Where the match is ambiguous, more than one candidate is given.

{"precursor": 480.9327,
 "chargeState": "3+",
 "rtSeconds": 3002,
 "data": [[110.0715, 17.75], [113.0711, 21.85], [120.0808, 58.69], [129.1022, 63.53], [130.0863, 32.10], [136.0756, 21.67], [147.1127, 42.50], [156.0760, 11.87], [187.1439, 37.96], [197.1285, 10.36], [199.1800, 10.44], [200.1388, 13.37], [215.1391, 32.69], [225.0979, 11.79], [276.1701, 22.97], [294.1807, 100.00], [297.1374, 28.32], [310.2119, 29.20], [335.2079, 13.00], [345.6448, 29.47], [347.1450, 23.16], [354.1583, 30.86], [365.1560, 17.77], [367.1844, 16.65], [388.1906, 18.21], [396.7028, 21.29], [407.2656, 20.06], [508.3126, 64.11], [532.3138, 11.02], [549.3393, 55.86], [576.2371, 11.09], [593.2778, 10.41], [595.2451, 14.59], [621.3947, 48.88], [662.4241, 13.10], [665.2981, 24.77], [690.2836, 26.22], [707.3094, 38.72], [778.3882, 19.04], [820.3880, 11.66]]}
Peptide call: (+42.01)-ANHLDNIITIFK
Certainty: almost certain, 99%
Also possible: nothing close
Modified residues: acetylation on the N-terminus | Theoretical neutral mass: 1439.7773 Da | Precursor mass error: -0.7 ppm | Cleavages seen: 8 of 11 | Protein: Protein arginine N-methyltransferase 8 (PRMT8, Q9NR22) | Position in protein: 155-166
Peak assignments:
| m/z | ion |
|---|---|
| 294.1807 | y2 |
| 508.3126 | y4 |
| 129.1022 | y1-H2O |
| 120.0808 | immonium F |
| 621.3947 | y5 |
| 147.1127 | y1 |
| 707.3094 | b6 |
| 187.1439 | internal-IT-CO |
| 215.1391 | internal-IT |
| 130.0863 | y1-NH3 |
| 354.1583 | b6^2 |
| 345.6448 | b6-NH3^2 |
| 297.1374 | b5^2 |
| 690.2836 | b6-NH3 |
| 347.1450 | b3-H2O |
| 276.1701 | y2-H2O |
| 407.2656 | y3 |
| 365.1560 | b3 |
| 110.0715 | immonium H |
| 820.3880 | b7 |
| 576.2371 | b5-NH3 |
| 197.1285 | internal-IT-H2O |

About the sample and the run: Source species: Homo sapiens. Proteolytic enzyme: trypsin. Fragmentation technique: HCD.